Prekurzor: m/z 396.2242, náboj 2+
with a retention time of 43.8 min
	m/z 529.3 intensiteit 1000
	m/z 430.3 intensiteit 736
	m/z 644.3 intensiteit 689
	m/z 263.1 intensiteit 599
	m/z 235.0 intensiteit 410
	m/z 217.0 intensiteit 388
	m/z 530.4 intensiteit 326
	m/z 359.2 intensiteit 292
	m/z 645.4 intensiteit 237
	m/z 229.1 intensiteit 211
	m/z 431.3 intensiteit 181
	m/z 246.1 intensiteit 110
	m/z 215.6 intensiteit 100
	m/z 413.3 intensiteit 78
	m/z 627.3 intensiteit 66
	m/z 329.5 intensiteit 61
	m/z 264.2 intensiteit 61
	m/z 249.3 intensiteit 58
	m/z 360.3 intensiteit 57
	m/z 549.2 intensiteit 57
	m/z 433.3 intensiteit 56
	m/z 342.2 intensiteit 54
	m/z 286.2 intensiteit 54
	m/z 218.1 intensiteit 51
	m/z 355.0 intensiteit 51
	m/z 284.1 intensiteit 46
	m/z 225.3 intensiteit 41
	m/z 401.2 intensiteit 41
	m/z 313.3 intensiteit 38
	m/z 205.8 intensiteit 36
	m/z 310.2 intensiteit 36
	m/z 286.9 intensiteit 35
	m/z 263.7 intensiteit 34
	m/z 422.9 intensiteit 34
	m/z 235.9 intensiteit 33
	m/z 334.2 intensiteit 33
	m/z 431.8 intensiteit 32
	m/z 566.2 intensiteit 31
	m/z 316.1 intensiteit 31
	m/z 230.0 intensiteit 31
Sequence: FDVAIAR
Conf.: confident, 99%
PTMs: none
Formula: C36H58N10O10
Precursor error: +0.1 ppm
Matched intensity: 78%
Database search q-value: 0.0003
Neutral mass: 790.434 Da
Ions assigned:
215.6 y4(2+)
229.1 y2-17
235.0 a2
246.1 y2
263.1 b2
334.2 a3
342.2 y3-17
359.2 y3
360.3 y3 M+1
430.3 y4
431.3 y4 M+1
433.3 b4
529.3 y5
530.4 y5 M+1
644.3 y6
645.4 y6 M+1

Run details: The sample is from Arabidopsis thaliana. Experimental condition: genotype: DCS5 overexpression (YFP tag); treatment: immunoprecipitation bait DCS5 (YFP tag). The proteins had been digested by trypsin. Instrument: Orbitrap Fusion (fragmentation by HCD). Expect fragment mass errors of up to 0.5 m/z.